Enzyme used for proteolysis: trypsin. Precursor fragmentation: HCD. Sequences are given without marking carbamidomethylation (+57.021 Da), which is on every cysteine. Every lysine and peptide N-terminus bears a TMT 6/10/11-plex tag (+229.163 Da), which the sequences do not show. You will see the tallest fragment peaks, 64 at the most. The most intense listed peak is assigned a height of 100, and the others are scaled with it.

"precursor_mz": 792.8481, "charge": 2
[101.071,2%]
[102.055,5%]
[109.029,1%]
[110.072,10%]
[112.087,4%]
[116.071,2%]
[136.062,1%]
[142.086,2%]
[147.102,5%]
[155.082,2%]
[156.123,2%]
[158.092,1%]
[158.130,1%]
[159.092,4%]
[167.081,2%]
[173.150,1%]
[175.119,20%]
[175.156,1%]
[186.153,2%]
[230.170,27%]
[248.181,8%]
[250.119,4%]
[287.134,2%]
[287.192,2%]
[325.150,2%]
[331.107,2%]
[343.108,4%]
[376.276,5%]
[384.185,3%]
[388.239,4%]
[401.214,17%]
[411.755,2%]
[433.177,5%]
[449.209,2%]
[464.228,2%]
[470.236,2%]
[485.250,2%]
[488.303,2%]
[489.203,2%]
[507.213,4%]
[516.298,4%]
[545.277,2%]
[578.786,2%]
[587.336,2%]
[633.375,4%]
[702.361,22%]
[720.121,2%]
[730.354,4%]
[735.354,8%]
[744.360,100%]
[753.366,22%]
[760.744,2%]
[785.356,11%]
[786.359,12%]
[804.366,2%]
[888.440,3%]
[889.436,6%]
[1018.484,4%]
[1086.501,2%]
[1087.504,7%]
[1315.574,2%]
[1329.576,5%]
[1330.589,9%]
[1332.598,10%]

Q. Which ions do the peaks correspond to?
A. 175.119 (y1 +R) | 401.214 (y3 +PE) | 287.192 (b1 +G) | 388.239 (b2 +T) | 516.298 (b3 +Q) | 587.336 (b4 +A) | 702.361 (b5 +D) | 888.440 (b6 +W) | 158.092 (y1-NH3) | 287.134 (y2-NH3) | 384.185 (y3-NH3) | 470.236 (y4-H3PO4) | 785.356 (y6-H3PO4) | 1086.501 (b8-H3PO4) | 488.303 (a3) | 101.071 (Q immonium) | 102.055 (E immonium) | 112.087 (R-NH3 immonium) | 159.092 (W immonium) | 230.170 (whole tag)

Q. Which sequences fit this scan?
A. {"GTQADWES(ph)PER": "99%"}

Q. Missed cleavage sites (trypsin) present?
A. No, none.

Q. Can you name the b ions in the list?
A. b1, b2, b3, b4, b5 and b6.